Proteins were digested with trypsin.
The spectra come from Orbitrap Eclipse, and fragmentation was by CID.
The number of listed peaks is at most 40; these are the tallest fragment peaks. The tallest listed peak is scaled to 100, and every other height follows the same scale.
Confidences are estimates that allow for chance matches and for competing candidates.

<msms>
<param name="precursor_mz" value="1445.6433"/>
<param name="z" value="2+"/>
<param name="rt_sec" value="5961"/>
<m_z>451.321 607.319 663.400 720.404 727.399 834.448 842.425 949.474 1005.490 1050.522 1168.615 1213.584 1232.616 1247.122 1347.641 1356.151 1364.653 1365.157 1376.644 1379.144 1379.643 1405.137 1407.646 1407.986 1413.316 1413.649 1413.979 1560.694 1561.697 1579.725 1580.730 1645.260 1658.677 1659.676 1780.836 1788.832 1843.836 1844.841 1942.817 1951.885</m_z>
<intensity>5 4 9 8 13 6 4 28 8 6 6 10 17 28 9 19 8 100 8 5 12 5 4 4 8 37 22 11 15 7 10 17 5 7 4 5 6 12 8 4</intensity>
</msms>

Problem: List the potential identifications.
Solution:
1. (+304.21)-GNMINDTYYS(+79.97)DNIYDM(+15.99)EK(+304.21) - almost certain, 99%

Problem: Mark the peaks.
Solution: y1 451.321; b3 607.319; y3-64 663.400; b4 720.404; y3 727.399; b5 834.448; y4 842.425; b6 949.474; y5 1005.490; b7 1050.522; y7-64 1168.615; b8 1213.584; y7 1232.616; y8 1347.641; b9 1376.644; precursor-64^2 1413.649; b11-98 1560.694; b11-98 M+1 1561.697; y10-98 1579.725; y10-98 M+1 1580.730; b11 1658.677; b11 M+1 1659.676; y12-98 1843.836

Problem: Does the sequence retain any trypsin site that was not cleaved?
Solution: No.